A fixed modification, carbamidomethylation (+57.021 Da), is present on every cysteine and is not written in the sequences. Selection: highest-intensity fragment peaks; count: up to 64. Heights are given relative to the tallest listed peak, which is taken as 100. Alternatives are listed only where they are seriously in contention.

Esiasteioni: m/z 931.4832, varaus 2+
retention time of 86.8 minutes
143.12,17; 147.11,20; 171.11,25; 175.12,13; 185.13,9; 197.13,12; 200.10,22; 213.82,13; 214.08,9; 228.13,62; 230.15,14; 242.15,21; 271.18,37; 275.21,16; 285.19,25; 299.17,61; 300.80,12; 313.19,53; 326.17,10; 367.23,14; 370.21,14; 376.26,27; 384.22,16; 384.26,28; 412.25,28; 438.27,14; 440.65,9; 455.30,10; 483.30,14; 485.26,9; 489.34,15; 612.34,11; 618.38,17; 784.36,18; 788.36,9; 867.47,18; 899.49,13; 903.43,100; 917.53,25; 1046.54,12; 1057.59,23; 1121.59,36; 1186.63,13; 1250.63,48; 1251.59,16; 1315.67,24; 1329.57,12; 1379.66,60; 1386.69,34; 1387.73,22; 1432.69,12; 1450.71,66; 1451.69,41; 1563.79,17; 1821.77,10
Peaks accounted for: 147.11 y1 +K; 275.21 y2 +K; 376.26 y3 +T; 489.34 y4 +I; 618.38 y5 +E; 917.53 y8 +GLE; 1121.59 y10 +GM(ox); 1250.63 y11 +E; 1379.66 y12 +E; 1450.71 y13 +A; 1563.79 y14 +L; 171.11 b2 +VA; 228.13 b3 +G; 299.17 b4 +A; 412.25 b5 +L; 483.30 b6 +A; 612.34 b7 +E; 1057.59 y10-64; 1186.63 y11-64; 1315.67 y12-64; 1432.69 y13-18; 143.12 a2; 271.18 a4; 185.13 internal AL; 200.10 internal AGA; 230.15 internal TK; 242.15 internal GAL; 313.19 internal AGAL; 485.26 internal LEEI
Sequence: VAGALAEEGM(ox)GLEEITKK
ID confidence: secure, 99%
Mods: oxidation on M10; Precursor error: +0.8 ppm; Intensity explained: 61%; Cleavages seen: 13 of 17; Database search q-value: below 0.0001; Source protein: Triokinase/FMN cyclase (Tkfc, Q4KLZ6); Residues: 163-180; Organism: Rattus norvegicus; Precursor neutral mass: 1860.952 Da

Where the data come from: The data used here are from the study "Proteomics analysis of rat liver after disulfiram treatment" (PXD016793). Sample source (organism): Rattus norvegicus. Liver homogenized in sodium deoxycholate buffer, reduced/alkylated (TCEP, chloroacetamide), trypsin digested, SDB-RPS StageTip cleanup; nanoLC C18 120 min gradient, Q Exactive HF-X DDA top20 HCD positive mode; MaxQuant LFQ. Recorded for this sample: strain: Sprague-Dawley; material: liver; treatment: none (standard diet alone); dose: 0 mg/kg body weight; medium: standard diet; time: 12 weeks. The enzyme used for digestion was trypsin. Fragmentation | HCD.